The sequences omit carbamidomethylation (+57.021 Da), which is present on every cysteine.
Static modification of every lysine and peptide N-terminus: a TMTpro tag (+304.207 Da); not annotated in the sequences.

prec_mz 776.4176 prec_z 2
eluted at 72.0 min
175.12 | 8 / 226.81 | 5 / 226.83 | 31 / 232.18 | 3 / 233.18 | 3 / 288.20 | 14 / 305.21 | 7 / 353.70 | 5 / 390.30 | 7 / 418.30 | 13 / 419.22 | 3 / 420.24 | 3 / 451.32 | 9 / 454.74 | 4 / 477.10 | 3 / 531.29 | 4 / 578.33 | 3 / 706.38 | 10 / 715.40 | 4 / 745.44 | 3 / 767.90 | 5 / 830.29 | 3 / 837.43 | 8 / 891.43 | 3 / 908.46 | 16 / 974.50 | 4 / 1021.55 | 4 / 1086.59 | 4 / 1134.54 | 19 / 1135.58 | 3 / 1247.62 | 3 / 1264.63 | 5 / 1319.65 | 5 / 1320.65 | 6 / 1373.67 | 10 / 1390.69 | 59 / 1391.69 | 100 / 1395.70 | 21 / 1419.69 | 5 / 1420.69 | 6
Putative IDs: {"LCQMAINELR": "secure"}
Formula: C59[13C]7H115N17[15N]2O19S2; Calculated mass: 1550.8234 Da; Error: -1.7 ppm; Bond coverage: 8 of 9; Residues the ladder does not order: N7-E8
Identified fragments:
mz,ion
1134.54,y9
908.46,b5
288.20,y2
418.30,b1
706.38,b3
175.12,y1
837.43,b4
305.21,intact tag
390.30,a1
1264.63,b8
767.90,p-NH3 2+
1021.55,b6
715.40,y6
531.29,y4
974.50,y8
578.33,b2
891.43,b5-NH3

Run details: The protein sample was treated with trypsin for digestion. Instrument | Orbitrap Fusion Lumos.